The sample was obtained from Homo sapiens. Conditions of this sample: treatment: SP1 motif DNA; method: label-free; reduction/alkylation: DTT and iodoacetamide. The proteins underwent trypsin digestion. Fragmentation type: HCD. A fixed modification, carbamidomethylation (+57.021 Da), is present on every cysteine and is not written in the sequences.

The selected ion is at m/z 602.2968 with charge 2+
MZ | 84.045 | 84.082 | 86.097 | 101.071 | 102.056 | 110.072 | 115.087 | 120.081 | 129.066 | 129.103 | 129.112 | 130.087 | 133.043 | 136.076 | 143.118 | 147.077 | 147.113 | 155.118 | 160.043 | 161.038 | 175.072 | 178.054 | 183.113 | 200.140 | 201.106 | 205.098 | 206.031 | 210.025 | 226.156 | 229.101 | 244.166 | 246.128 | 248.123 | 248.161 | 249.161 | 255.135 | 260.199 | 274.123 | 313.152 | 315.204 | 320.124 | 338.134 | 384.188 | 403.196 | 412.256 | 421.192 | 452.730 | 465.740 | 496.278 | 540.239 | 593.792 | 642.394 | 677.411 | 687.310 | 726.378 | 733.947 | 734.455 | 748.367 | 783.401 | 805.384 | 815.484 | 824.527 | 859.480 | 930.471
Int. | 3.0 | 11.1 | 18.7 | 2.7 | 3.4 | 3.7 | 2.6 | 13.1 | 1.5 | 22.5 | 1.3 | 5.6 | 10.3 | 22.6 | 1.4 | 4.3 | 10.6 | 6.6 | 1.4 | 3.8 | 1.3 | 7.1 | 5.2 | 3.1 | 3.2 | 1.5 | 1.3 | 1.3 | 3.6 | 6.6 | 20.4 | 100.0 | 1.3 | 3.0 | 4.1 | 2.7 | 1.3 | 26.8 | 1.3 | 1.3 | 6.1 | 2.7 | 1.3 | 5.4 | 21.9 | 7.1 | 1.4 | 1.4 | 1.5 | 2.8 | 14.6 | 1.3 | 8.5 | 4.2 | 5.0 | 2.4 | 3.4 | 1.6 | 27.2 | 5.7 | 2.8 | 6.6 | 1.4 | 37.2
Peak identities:
Imm-E-H2O: 84.045
Imm-K-NH3: 84.082
Imm-L/I: 86.097
Imm-Q: 101.071
Imm-E: 102.056
Imm-F: 120.081
y1-H2O: 129.103
y1-NH3: 130.087
a1: 133.043
y1: 147.113
int(FG): 205.098
y2-H2O: 226.156
y2: 244.166
a2: 246.128
b2: 274.123
y3: 315.204
y4: 412.256
b3: 421.192
y9++: 465.740
y7: 726.378
y8: 783.401
y9: 930.471
First choice: CLFGGQEPAPK
Posterior probability: 0.99
Modifications: only the fixed ones
Calculated monoisotopic mass: 1202.5754 Da
Matched intensity: 68%
Cleavages seen: 7 of 10
Protein: Mitotic deacetylase-associated SANT domain protein (MIDEAS, Q6PJG2)
Position in protein: 16-26
Species: Homo sapiens
Observed mass: 1202.579 Da